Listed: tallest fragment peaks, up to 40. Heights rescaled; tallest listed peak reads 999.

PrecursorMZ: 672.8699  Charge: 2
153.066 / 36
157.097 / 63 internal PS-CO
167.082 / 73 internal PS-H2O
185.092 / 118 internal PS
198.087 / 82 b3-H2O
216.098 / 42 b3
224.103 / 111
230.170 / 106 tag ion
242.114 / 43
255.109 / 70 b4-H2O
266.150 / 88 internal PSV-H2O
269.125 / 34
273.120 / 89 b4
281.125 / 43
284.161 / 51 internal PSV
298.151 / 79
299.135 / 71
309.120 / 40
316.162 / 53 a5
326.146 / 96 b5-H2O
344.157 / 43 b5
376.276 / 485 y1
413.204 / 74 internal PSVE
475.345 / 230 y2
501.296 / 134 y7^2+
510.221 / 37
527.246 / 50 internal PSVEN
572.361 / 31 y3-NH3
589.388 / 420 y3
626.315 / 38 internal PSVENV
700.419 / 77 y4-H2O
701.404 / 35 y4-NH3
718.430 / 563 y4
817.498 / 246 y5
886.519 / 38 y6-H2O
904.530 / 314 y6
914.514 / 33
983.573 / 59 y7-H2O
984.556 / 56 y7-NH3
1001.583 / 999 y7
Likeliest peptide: GSAGAPSVENVK[TMT6plex]
Chance of being right: 99%
Could also be: none
Modifications: a TMT 6/10/11-plex tag on K12 | Formula: C54[13C]4H98N15[15N]O20 | Calculated mass: 1343.7248 Da | Mass error: +0.3 ppm | Bonds covered: 9 of 11 | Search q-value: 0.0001 | Source protein: Protein phosphatase 1A (Ppm1a, P49443) | Protein positions: 87-98 | Observed mass: 1343.725 Da | Stretches of unproven order: G1-A3

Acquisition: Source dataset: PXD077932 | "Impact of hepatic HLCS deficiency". The sample was obtained from Mus musculus. Recorded for this sample: run type: fraction series; material: liver; genotype: Hlcs floxed; time: 24 h fasted; tmt mix: eGFP-injected control and iCre-injected Hlcs liver knockout; fraction: 6. Digestion enzyme: trypsin. MS/MS on Orbitrap Fusion Lumos, fragmentation by HCD.